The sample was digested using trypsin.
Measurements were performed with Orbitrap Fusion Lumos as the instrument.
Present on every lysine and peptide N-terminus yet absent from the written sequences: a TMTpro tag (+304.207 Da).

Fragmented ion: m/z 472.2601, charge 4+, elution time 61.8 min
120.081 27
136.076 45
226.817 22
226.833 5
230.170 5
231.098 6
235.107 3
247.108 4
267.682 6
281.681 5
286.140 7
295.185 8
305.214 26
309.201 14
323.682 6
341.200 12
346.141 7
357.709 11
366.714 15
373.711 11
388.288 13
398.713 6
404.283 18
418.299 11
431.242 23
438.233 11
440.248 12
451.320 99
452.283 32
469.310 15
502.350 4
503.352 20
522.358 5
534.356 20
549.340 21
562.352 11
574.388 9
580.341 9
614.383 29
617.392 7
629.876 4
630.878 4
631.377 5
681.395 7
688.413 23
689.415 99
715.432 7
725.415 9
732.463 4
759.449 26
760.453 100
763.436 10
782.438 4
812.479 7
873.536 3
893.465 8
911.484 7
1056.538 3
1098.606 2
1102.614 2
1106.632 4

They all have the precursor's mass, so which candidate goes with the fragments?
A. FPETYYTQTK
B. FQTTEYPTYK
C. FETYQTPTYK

B, FQTTEYPTYK. Matching the b and y ions to the spectrum gives 3 for A, 9 for B and 5 for C.

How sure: 0.99
Fragment assignments:
| m/z | ion |
|---|---|
| 451.32 | y1+ |
| 136.08 | imm Y |
| 452.28 | b1+ |
| 614.38 | y2+ |
| 120.08 | imm F |
| 305.21 | tag ion |
| 580.34 | b2+ |
| 893.47 | b5-H2O+ |
| 812.48 | y4+ |
| 681.40 | b3+ |
| 715.43 | y3+ |
| 911.48 | b5+ |
| 782.44 | b4+ |
| 1056.54 | b6-H2O+ |